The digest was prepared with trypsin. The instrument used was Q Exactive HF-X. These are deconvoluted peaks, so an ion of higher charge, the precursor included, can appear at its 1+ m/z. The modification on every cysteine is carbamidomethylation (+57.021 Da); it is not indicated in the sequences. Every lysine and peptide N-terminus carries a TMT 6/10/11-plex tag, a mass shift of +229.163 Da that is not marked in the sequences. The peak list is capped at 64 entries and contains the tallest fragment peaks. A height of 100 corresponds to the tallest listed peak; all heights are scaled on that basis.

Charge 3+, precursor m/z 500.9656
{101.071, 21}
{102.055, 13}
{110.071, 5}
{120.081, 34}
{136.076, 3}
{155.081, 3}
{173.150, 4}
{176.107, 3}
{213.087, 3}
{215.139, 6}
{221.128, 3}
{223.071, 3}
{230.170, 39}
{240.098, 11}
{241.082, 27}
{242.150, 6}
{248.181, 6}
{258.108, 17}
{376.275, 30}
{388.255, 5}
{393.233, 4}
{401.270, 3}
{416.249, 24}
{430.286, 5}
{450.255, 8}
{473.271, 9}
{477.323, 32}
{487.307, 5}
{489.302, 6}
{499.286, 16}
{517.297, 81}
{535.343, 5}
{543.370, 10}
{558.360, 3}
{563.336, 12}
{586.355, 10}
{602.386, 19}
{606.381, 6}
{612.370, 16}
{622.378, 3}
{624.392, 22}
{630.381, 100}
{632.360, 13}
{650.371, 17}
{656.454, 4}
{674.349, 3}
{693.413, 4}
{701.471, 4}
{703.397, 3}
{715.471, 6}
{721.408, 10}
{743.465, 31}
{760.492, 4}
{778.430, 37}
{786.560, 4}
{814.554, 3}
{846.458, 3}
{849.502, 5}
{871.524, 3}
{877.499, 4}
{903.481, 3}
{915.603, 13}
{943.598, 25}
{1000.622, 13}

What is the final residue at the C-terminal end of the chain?
K = lysine.

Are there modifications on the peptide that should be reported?
Nope.

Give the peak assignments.
376.275	y1 +K
477.323	y2 +T
624.392	y3 +F
393.233	b1 +Y
450.255	b2 +G
563.336	b3 +L
650.371	b4 +S
721.408	b5 +A
778.430	b6 +G
877.499	b7 +V
606.381	y3-H2O
632.360	b4-H2O
703.397	b5-H2O
535.343	a3
622.378	a4
693.413	a5
849.502	a7
120.081	Imm-F
136.076	Imm-Y
230.170	tag ion

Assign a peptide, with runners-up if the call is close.
YGLSAGVFTK
Probability: 99%

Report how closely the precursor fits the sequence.
The deviation from the calculated m/z of 500.9657 is -0.3 ppm.

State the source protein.
Aldehyde dehydrogenase 1A1 (ALDH1A1, P00352), residues 426 to 435.

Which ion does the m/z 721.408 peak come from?
The peak at m/z 721.408 comes from b5, that is, the first 5 residues (YGLSA), charge 1+.